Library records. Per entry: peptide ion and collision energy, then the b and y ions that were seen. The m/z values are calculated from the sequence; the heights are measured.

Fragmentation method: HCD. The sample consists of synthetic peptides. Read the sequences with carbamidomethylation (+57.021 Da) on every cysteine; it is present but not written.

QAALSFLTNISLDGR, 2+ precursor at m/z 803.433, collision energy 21
175.119 6 y1
200.103 34 b2
232.140 26 y2
271.140 46 b3
347.167 26 y3
384.224 46 b4
460.251 21 y4
471.256 22 b5
547.283 73 y5
568.309 3 y10(2+)
611.825 6 y11(2+)
618.325 20 b6
660.367 25 y6
668.367 7 y12(2+)
703.886 9 y13(2+)
731.409 28 b7
739.404 2 y14(2+)
774.410 52 y7
832.456 11 b8
875.458 100 y8
946.499 7 b9
988.542 71 y9
1059.583 21 b10
1135.611 66 y10
1146.615 7 b11
1222.643 100 y11
1259.699 3 b12
1335.727 34 y12
1374.726 7 b13
1406.764 21 y13

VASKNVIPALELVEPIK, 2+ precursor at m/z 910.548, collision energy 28
147.113 3 y1
171.113 3 b2
258.145 2 b3
260.197 1 y2
357.250 21 y3
386.240 8 b4
486.292 6 y4
497.308 1 b10(2+)
500.283 16 b5
561.830 3 b11(2+)
585.361 3 y5
599.351 31 b6
618.372 2 b12(2+)
667.906 1 b13(2+)
698.445 4 y6
712.435 48 b7
781.979 10 y14(2+)
809.488 1 b8
825.495 12 y15(2+)
827.487 3 y7
861.014 4 y16(2+)
880.525 1 b9
940.571 2 y8
993.609 1 b10
1011.608 2 y9
1108.661 100 y10
1122.652 2 b11
1221.745 35 y11
1235.736 1 b12
1320.814 12 y12
1334.804 2 b13
1434.857 21 y13
1463.847 5 b14

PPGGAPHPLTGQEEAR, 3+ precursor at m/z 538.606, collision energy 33
175.119 10 y1
195.113 3 b2
246.156 22 y2
252.134 2 b3
307.656 23 b7(2+)
309.156 4 b4
356.182 5 b8(2+)
375.199 3 y3
380.193 26 b5
412.724 7 b9(2+)
463.248 3 b10(2+)
477.246 14 b6
491.759 8 b11(2+)
500.757 48 y9(2+)
504.241 5 y4
569.286 7 y10(2+)
614.305 54 b7
617.812 8 y11(2+)
620.309 4 b13(2+)
632.300 5 y5
681.842 7 y13(2+)
689.321 22 y6
710.352 39 y14(2+)
711.357 5 b8
758.879 100 y15(2+)
790.369 63 y7
903.453 17 y8
1000.506 40 y9
1234.617 4 y11

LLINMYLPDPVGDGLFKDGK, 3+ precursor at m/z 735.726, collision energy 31
147.113 9 y1
204.134 21 y2
227.175 86 b2
319.161 9 y3
340.259 9 b3
382.719 3 y7(2+)
447.256 7 y4
454.302 4 b4
468.743 5 y9(2+)
518.277 4 y10(2+)
566.803 69 y11(2+)
585.343 14 b5
594.325 13 y5
624.317 5 y12(2+)
672.843 100 y13(2+)
729.385 39 y14(2+)
748.406 13 b6
764.430 22 y7
810.917 20 y15(2+)
861.490 11 b7
876.437 14 y16(2+)
879.457 10 y8
933.459 24 y17(2+)
936.479 37 y9
990.001 14 y18(2+)
1035.547 8 y10
1073.570 8 b9
1132.600 36 y11
1344.679 49 y13
1457.763 6 y14

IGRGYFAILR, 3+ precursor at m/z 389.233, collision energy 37
171.113 1 b2
175.119 100 y1
201.147 2 y3(2+)
288.203 69 y2
327.214 11 b3
384.235 11 b4
401.287 66 y3
472.324 75 y4
498.293 1 y8(2+)
526.804 28 y9(2+)
547.299 23 b5
619.393 14 y5
694.367 14 b6
765.404 13 b7
782.456 2 y6
839.477 9 y7
878.488 1 b8

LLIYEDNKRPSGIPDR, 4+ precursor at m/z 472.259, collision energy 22
175.119 1 y1
194.103 1 y3(2+)
227.175 10 b2
340.259 1 b3
371.198 1 y7(2+)
380.548 2 y10(3+)
387.199 2 y3
418.890 1 y11(3+)
449.249 1 y8(2+)
461.904 1 y12(3+)
462.917 1 b12(3+)
500.612 1 b13(3+)
513.296 1 y9(2+)
516.258 13 y13(3+)
553.953 100 y14(3+)
570.318 1 y10(2+)
591.648 26 y15(3+)
627.831 1 y11(2+)
692.352 4 y12(2+)
693.872 1 b12(2+)
741.389 1 y7
747.392 1 b6
750.414 1 b13(2+)
773.884 4 y13(2+)

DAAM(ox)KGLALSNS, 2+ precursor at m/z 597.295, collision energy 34
106.050 27 y1
187.071 78 b2
220.093 93 y2
258.108 67 b3
307.125 48 y3
352.176 3 b7(2+)
387.694 23 b8(2+)
395.227 2 y8(2+)
405.144 48 b4
420.209 16 y4
444.236 10 b9(2+)
487.752 8 b10(2+)
491.246 8 y5
504.263 4 y10(2+)
533.239 11 b5
539.782 3 y11(2+)
544.774 6 b11(2+)
590.260 19 b6
703.344 44 b7
774.381 100 b8
789.446 13 y8
887.466 33 b9
936.482 7 y9
974.498 15 b10
1007.519 5 y10
1088.541 3 b11